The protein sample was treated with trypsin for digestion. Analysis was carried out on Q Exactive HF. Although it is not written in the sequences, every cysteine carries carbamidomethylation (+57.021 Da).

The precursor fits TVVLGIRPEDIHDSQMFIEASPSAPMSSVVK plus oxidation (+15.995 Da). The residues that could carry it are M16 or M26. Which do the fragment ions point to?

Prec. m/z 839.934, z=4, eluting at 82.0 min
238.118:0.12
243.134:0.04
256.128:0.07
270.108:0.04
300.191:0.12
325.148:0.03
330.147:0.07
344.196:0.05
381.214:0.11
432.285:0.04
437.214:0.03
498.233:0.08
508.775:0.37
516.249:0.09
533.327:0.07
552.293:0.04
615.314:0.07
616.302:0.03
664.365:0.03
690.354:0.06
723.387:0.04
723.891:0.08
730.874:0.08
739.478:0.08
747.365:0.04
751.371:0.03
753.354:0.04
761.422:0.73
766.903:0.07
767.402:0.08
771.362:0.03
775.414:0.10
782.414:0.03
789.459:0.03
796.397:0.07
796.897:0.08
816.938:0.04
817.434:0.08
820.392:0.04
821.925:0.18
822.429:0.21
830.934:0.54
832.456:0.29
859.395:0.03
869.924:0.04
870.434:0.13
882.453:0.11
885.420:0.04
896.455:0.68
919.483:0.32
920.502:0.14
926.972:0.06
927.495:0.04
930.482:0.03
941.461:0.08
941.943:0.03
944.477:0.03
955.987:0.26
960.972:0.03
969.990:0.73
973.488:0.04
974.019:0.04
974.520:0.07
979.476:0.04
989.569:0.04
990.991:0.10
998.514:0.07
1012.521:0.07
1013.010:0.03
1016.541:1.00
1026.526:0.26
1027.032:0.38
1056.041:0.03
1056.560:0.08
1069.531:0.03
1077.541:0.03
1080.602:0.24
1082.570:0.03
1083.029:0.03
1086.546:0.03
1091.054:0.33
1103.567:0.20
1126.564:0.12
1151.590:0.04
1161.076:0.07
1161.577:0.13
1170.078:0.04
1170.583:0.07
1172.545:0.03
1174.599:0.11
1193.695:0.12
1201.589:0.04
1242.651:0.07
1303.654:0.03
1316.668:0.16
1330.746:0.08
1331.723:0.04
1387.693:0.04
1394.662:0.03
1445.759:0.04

M26, not M16, is consistent with b16(2+) at 896.455, b17(2+) at 969.990 and b19(2+) at 1091.054. It is on M26, making the peptide TVVLGIRPEDIHDSQMFIEASPSAPM(+15.99)SSVVK.

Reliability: probable, 90%
What each peak is:
m/z 238.12: internal ASP-H2O
m/z 256.13: internal ASP
m/z 300.19: b3
m/z 432.29: y4
m/z 498.23: internal RPED
m/z 723.39: b13(2+)
m/z 739.48: b7
m/z 751.37: b20(3+)
m/z 766.90: b14(2+)
m/z 767.40: b14(2+) isotope
m/z 821.93: b15-H2O(2+)
m/z 822.43: b15-NH3(2+)
m/z 830.93: b15(2+)
m/z 896.46: b16(2+)
m/z 960.97: b17-H2O(2+)
m/z 969.99: b17(2+)
m/z 1026.53: b18(2+)
m/z 1027.03: b18(2+) isotope
m/z 1080.60: b10
m/z 1091.05: b19(2+)
m/z 1126.56: b20(2+)
m/z 1161.08: b21-H2O(2+)
m/z 1161.58: b21-NH3(2+)
m/z 1170.08: b21(2+)
m/z 1170.58: b21(2+) isotope
m/z 1193.70: b11
m/z 1330.75: b12
m/z 1445.76: b13